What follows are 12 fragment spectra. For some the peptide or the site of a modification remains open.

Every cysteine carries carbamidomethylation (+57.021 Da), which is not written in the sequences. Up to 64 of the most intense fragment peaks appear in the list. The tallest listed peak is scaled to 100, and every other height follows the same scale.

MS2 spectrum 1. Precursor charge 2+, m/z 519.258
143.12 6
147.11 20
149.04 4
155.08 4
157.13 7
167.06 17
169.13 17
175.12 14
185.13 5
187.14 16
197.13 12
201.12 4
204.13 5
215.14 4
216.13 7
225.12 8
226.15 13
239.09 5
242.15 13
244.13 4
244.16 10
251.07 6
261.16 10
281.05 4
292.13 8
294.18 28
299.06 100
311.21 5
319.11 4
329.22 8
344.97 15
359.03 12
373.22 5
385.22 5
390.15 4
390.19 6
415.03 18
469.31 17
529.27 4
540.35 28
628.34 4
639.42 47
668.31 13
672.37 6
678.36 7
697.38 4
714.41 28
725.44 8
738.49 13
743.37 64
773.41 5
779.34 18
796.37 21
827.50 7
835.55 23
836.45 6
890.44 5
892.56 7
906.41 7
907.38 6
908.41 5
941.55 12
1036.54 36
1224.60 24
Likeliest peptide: LQQFMENK [highly likely, 90%]
Calculated mass: 1036.5012 Da
Explained intensity: 14%
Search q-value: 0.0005
Explained peaks:
ion	m/z
y6	796.37
y1	147.11
y6-17	779.34
y5	668.31
b2	242.15
y2	261.16
b2-17	225.12
y7-18	906.41
y3	390.19
y2-17	244.13

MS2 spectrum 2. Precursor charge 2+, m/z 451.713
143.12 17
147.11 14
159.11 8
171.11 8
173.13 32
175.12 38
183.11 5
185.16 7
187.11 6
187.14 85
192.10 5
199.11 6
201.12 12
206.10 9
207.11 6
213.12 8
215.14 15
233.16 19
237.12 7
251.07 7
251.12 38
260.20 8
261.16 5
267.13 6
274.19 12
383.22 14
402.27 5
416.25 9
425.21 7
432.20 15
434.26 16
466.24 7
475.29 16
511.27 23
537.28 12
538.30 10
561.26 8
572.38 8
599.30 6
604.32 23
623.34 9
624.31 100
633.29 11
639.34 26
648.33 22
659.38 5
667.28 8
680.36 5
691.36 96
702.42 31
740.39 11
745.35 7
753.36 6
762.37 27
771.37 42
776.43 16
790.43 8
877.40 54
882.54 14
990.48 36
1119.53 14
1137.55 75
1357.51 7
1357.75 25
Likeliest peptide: MFSAYQR [almost certain, 98%]
Calculated mass: 901.4116 Da
Explained intensity: 20%
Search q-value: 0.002
Explained peaks:
ion	m/z
y5	624.31
y6	771.37
y1	175.12
a2	251.12
y4	537.28
y3	466.24
y6-18	753.36

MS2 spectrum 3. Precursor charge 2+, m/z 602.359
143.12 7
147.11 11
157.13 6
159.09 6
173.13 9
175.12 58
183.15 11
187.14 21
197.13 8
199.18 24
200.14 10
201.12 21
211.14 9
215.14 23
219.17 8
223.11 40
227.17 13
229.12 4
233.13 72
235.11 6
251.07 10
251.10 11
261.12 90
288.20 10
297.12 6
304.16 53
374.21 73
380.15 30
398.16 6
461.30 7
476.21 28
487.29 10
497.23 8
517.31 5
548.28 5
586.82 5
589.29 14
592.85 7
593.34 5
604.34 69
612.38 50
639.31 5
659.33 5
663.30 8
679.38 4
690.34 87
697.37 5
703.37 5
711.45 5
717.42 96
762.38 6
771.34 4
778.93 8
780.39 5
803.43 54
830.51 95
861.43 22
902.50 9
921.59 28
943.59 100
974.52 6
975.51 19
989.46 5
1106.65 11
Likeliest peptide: PYLLISTQIR [almost certain, 99%]
Calculated mass: 1202.7023 Da
Explained intensity: 52%
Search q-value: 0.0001
Explained peaks:
ion	m/z
y8	943.59
y6	717.42
y7	830.51
b2	261.12
b3	374.21
a2	233.13
y5	604.34
y1	175.12
int(LL-28)	199.18
int(IS)	201.12
int(LL)	227.17
y9	1106.65
b4	487.29
y2	288.20
int(IS-28)	173.13
y4	517.31

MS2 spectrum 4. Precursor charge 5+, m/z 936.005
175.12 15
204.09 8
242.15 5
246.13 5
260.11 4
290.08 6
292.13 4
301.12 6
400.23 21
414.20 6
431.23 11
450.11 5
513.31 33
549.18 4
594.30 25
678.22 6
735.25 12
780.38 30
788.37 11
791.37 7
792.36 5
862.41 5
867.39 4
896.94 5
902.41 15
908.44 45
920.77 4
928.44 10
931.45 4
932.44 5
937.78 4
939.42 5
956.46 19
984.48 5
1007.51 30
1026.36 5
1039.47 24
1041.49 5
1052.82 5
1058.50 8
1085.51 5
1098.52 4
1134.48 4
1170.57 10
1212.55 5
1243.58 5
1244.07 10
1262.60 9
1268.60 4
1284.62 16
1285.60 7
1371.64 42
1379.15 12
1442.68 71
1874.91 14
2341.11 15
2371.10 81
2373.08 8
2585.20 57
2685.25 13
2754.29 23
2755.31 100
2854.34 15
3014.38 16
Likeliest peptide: CECVEGYQFSDEGTCVAVVDQRPINYCETGLHNCDIPQR [highly likely, 90%]
Calculated mass: 4674.9931 Da
Explained intensity: 45%
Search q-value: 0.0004
Explained peaks:
ion	m/z
y23	2755.31
y19	2371.10
y21	2585.20
y4	513.31
y8	1039.47
y3	400.23
y25	3014.38
y1	175.12
y7	902.41
y24	2854.34
b6	735.25
y6	788.37
b2	290.08
b5	678.22
b3	450.11
b8	1026.36
y20(2+)	1243.58
y21(3+)	862.41
int(CV)	260.11
int(YQ)	292.13
b4	549.18

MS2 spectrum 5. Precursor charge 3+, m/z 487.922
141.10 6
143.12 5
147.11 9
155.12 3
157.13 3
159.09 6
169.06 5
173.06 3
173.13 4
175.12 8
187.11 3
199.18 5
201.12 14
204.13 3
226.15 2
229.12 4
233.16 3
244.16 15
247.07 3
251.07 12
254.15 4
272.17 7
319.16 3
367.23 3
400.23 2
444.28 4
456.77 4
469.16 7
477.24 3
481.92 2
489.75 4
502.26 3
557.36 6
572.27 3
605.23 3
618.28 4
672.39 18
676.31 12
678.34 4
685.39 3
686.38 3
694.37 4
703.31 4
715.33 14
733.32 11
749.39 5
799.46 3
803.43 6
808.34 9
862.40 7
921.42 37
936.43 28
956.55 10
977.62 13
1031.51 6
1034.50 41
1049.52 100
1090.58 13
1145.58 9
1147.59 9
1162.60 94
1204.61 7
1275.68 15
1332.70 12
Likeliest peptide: ILNSLSLCYHNK [highly likely, 90%]
Calculated mass: 1460.7446 Da
Explained intensity: 14%
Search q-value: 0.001
Explained peaks:
ion	m/z
y8	1034.50
y7	921.42
y1	147.11
a2	199.18
y10(2+)	618.28
parent-18(3+)	481.92

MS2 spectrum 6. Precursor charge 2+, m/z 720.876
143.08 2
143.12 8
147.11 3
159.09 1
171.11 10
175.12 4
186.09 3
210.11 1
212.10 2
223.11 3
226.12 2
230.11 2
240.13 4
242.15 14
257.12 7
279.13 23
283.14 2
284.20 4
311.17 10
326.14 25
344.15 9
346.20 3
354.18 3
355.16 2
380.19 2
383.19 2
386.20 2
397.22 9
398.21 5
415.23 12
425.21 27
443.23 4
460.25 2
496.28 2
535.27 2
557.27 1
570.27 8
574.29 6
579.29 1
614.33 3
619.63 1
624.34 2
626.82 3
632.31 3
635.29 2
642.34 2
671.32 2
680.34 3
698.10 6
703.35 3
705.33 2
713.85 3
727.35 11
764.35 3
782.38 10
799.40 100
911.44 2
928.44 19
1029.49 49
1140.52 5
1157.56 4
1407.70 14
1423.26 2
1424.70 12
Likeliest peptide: GLLQTEPQNNQAK [almost certain, 99%]
Calculated mass: 1439.7369 Da
Explained intensity: 52%
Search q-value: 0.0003
Explained peaks:
ion	m/z
y7	799.40
y9	1029.49
y8	928.44
int(LQ)	242.15
y7-17	782.38
b2	171.11
a2	143.12
y10-18(2+)	570.27
y5	574.29
y10-17	1140.52
b3	284.20
y4-17	443.23
y10	1157.56
y11-18(2+)	626.82
y1	147.11
y3	346.20
int(QT-18)	212.10
y4	460.25
int(PQ)	226.12
b6-18	624.34
int(QT)	230.11
y5-17	557.27

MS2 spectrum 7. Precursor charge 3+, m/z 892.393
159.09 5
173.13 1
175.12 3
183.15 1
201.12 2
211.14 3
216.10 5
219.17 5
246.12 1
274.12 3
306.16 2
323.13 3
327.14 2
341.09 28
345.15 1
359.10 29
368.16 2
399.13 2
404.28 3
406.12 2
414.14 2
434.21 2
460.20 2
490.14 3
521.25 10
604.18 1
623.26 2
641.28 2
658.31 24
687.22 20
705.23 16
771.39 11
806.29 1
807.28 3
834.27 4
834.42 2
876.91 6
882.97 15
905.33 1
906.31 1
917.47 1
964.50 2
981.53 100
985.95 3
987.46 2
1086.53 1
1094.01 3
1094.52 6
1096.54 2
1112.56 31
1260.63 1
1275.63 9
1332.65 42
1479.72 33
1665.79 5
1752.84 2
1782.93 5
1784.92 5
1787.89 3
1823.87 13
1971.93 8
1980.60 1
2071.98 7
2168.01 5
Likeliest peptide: [Gln->pyro-Glu]-QSCMNTFASWFGYMPLIHSQMR [almost certain, 99%]
Calculated mass: 2674.1589 Da
Explained intensity: 83%
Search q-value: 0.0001
Explained peaks:
ion	m/z
y8	981.53
y11	1332.65
y12	1479.72
y9	1112.56
b3	359.10
b3-18	341.09
y5	658.31
b6-18	687.22
b6	705.23
y15	1823.87
y6	771.39
y4	521.25
y10	1275.63
y17	2071.98
y14(2+)	876.91
int(NT)	216.10
immonium W	159.09
y13	1665.79
y18-18	2168.01
y1	175.12
b4	490.14
int(SW)	274.12
int(PL)	211.14
y5-17	641.28
int(FGY)	368.16
y8-17	964.50
y14	1752.84
y3	434.21
int(CMN)	406.12
y2	306.16
int(ASW-18)	327.14
int(ASW)	345.15
b8-17	906.31
int(SW-28)	246.12
int(PL-28)	183.15
b5	604.18
b8-18	905.33

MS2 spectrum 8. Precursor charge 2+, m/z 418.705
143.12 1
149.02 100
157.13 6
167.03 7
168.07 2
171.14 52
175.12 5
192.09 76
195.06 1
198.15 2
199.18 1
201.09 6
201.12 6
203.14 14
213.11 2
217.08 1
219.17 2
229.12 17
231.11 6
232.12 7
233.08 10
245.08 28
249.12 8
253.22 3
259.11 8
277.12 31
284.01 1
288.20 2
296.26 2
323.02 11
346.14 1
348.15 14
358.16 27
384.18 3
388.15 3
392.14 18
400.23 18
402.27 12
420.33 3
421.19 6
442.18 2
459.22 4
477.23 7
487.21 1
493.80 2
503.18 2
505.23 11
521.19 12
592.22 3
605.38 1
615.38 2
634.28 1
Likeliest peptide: IDEFEAL [highly likely, 85%]; something else [less likely, 15%]
Calculated mass: 835.3963 Da
Explained intensity: 15%
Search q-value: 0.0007
Explained peaks:
ion	m/z
b3	358.16
b2	229.12
y2	203.14
b4	505.23
a4	477.23
a2	201.12
b5	634.28
b4-18	487.21

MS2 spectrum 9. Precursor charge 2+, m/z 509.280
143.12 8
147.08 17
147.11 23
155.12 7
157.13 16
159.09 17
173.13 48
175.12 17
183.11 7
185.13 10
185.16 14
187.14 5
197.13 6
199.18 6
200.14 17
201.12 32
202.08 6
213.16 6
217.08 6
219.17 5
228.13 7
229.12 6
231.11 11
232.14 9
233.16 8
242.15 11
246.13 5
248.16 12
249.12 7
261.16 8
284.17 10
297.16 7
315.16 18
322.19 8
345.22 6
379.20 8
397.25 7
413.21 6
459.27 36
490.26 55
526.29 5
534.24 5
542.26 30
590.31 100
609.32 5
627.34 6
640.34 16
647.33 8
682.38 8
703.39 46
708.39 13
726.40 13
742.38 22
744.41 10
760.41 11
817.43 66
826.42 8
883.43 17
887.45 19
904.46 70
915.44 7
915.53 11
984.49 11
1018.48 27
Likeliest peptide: LSNLMNLGR [almost certain, 99%]
Calculated mass: 1016.5437 Da
Explained intensity: 51%
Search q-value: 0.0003
Explained peaks:
ion	m/z
y5	590.31
y8	904.46
y7	817.43
a2	173.13
y6	703.39
y4	459.27
b2	201.12
b5-17	542.26
y8-17	887.45
b3	315.16
y1	175.12
int(NL-28)	200.14
y2	232.14
b2-18	183.11
int(NL)	228.13
b3-18	297.16
y3	345.22
int(SN)	202.08

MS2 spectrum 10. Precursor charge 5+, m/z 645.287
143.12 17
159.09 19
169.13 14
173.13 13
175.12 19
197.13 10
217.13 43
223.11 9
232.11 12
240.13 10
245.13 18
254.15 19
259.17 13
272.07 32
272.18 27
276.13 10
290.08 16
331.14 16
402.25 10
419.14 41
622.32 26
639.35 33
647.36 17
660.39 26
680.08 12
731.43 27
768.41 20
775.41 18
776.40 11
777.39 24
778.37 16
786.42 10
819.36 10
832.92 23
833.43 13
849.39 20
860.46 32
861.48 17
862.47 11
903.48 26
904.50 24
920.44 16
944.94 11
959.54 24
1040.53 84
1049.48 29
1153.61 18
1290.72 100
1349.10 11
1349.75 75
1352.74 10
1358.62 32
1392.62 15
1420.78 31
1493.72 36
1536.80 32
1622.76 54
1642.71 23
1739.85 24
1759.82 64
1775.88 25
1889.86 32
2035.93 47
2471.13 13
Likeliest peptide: ECFAPFSGGSFFEHEGRPLCENHFHAR [highly likely, 90%]
Calculated mass: 3221.3985 Da
Explained intensity: 22%
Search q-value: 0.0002
Explained peaks:
ion	m/z
y14	1759.82
y13	1622.76
y16	2035.93
b3-18	419.14
y12	1493.72
b2-18	272.07
y1	175.12
b2	290.08
y21	2471.13
y15(2+)	944.94
y23-18(2+)	1349.10

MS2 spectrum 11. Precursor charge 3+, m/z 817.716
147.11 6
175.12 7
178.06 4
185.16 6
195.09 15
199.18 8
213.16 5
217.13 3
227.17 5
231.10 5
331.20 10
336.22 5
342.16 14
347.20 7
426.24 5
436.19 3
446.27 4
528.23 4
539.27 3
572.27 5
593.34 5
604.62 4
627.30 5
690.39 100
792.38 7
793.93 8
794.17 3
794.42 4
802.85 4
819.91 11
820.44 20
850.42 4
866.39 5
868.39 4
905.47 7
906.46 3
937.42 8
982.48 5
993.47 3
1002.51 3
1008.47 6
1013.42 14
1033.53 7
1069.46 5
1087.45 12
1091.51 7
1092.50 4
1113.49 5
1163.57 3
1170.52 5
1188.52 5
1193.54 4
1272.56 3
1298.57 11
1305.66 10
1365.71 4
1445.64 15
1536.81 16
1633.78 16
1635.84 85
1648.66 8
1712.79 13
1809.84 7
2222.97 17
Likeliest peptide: LVYQHDDSETTEDDIPFVATR [almost certain, 99%]
Calculated mass: 2450.1238 Da
Explained intensity: 28%
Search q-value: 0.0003
Explained peaks:
ion	m/z
y6	690.39
b9	1087.45
b14	1648.66
y3	347.20
y9	1033.53
y1	175.12
a2	185.16
y5	593.34
b10	1188.52
b9-18	1069.46
b2	213.16
y4	446.27

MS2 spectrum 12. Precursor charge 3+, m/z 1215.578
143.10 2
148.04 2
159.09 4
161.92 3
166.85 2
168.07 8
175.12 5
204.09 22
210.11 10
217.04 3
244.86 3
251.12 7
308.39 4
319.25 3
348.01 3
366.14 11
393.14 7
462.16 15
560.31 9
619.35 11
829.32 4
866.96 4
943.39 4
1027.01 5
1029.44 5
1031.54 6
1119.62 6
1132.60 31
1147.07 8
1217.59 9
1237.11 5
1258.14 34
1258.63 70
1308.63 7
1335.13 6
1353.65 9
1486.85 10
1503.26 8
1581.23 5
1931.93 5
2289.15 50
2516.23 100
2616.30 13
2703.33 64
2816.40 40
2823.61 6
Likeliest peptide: NDYSYWLSTPEPMPMSM[Oxidation]QPLKGQSIQPFISR [about even, 50%]; NDYSYWLSTPEPMPM[Oxidation]SMQPLKGQSIQPFISR [less likely, 25%]; NDYSYWLSTPEPM[Oxidation]PMSMQPLKGQSIQPFISR [less likely, 10%]
The site of the modification is ambiguous.
Explained peaks for the leading candidate:
ion	m/z
y24	2703.33
y20	2289.15
y25	2816.40
y22(2+)	1258.14
y10	1132.60
b4-18	462.16
y23	2616.30
y5	619.35
b3	393.14
b8	1029.44
y1	175.12
immonium W	159.09
b6	829.32

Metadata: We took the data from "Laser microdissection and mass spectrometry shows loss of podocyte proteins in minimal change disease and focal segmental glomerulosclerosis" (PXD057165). Organism: Homo sapiens. Digested with trypsin. The peptides were measured on Q Exactive.